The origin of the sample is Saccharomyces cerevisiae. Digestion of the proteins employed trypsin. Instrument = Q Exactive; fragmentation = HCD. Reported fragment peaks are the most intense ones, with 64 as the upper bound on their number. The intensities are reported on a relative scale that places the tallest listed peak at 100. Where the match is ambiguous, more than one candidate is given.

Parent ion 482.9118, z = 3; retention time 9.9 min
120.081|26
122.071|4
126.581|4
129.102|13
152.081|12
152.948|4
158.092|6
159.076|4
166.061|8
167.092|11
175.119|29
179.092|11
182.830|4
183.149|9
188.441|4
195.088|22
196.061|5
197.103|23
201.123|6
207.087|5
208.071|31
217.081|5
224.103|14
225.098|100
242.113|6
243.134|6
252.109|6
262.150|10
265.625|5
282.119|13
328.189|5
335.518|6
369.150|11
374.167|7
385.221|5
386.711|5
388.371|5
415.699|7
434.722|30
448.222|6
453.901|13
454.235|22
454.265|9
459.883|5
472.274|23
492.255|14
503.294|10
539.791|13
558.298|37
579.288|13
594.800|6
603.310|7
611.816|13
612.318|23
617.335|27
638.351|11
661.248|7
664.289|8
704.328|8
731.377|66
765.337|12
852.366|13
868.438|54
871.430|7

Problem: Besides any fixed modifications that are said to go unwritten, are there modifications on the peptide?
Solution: Modifications to report: none.

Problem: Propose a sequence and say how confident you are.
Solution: SHGSPIHNNQLSR - 99%

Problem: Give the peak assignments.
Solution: y1 at 175.12, y2 at 262.15, y4 at 503.29, y5 at 617.34, y6 at 731.38, y7 at 868.44, y7(2+) at 434.72, y9(2+) at 539.79, y11(2+) at 611.82, y12(3+) at 453.90, b2 at 225.10, b3 at 282.12, b4 at 369.15, b6 at 579.29, b8(2+) at 415.70, y1-17 at 158.09, b2-18 at 207.09, a2 at 197.10, internal HG-28 at 167.09, internal HG at 195.09, internal LS at 201.12, internal GSP-18 at 224.10, internal GSP at 242.11, internal HN at 252.11